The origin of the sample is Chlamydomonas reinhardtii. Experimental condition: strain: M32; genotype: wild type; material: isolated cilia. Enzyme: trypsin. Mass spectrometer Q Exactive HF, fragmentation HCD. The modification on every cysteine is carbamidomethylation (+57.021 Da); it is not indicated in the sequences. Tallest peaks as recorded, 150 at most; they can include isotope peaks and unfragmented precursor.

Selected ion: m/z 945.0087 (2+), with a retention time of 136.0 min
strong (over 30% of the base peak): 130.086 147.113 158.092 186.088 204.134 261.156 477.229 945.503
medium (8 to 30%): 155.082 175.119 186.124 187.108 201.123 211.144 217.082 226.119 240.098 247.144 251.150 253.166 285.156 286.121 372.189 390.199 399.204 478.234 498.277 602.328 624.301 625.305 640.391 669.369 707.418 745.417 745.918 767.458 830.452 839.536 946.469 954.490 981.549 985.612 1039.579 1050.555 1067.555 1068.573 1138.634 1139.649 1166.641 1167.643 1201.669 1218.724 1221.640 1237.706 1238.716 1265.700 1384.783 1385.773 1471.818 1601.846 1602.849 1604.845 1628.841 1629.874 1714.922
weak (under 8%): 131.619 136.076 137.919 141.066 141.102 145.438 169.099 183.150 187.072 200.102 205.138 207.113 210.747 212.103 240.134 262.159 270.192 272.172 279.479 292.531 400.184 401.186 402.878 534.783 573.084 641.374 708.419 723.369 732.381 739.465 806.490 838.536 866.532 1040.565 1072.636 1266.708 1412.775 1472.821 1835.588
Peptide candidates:
1. NAVDIRPGMIVVFSEGGK (99%)
Formula: C83H137N23O25S
Calculated monoisotopic mass: 1887.9877 Da
Bonds covered: 13 of 17
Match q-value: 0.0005
Protein match: Pyruvate kinase (CHLRE_05g234700v5, A0A2K3DST4)
Residues: 1644-1661
Order not shown by the fragments: N1-A2, I5-R6, P7-M9
Identified fragments: 147.113 y1, 204.134 y2, 261.156 y3, 390.199 y4, 477.229 y5, 624.301 y6, 723.369 y7, 745.417 y14++, 1604.845 y15, 186.088 b2, 285.156 b3, 400.184 b4, 669.369 b6, 954.490 b9, 1067.555 b10, 1166.641 b11, 1265.700 b12, 1412.775 b13, 1628.841 b15, 130.086 y1-NH3, 186.124 y2-H2O, 187.108 y2-NH3, 372.189 y4-H2O, 1471.818 y14-H2O, 1050.555 b10-NH3, 158.092 a2, 641.374 a6, 1039.579 a10, 1138.634 a11, 1237.706 a12, 1384.783 a13, 155.082 PG internal, 187.072 EG internal, 217.082 SE internal, 247.144 VF internal, 270.192 IR internal, 286.121 PGM internal, 399.204 PGMI internal, 498.277 PGMIV internal, 205.138 y2 M+1, 262.159 y3 M+1, 478.234 y5 M+1, 625.305 y6 M+1, 745.918 y14++ M+1, 1167.643 b11 M+1, 1238.716 a12 M+1, 1266.708 b12 M+1, 1472.821 y14-H2O M+1